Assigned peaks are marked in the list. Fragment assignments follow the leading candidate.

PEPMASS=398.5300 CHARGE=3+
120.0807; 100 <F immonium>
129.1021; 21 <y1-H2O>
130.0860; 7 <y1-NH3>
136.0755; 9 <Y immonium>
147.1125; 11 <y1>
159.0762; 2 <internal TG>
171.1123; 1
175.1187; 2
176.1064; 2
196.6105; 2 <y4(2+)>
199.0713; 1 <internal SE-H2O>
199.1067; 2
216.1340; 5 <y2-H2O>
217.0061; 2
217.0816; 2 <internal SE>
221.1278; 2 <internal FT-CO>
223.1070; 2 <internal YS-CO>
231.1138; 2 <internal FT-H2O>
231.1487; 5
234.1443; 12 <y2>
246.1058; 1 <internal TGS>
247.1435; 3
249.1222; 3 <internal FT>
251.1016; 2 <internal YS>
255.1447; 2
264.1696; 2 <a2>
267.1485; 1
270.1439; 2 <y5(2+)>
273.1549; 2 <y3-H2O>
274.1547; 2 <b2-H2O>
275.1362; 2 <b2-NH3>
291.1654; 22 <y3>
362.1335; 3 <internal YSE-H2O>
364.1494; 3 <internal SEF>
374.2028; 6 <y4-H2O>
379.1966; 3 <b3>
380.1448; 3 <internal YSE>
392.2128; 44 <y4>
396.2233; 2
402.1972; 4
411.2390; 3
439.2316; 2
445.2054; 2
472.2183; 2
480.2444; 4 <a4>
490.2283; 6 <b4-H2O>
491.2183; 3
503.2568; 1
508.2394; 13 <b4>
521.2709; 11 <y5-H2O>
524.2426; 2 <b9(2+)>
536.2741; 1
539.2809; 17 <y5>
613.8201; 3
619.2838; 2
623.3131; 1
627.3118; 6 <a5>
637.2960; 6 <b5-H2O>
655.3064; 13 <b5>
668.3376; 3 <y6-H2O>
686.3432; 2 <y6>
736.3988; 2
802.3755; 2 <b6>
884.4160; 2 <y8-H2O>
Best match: KYSEFFTGSK
Certainty: confident, 99%
Mods: none
Monoisotopic mass: 1192.5764 Da
Explained intensity: 88%
Backbone bonds with an ion: 7 of 9
Taxon: Homo sapiens
Observed mass: 1192.568 Da

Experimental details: Sample: Homo sapiens. Note that fragmentation was by HCD.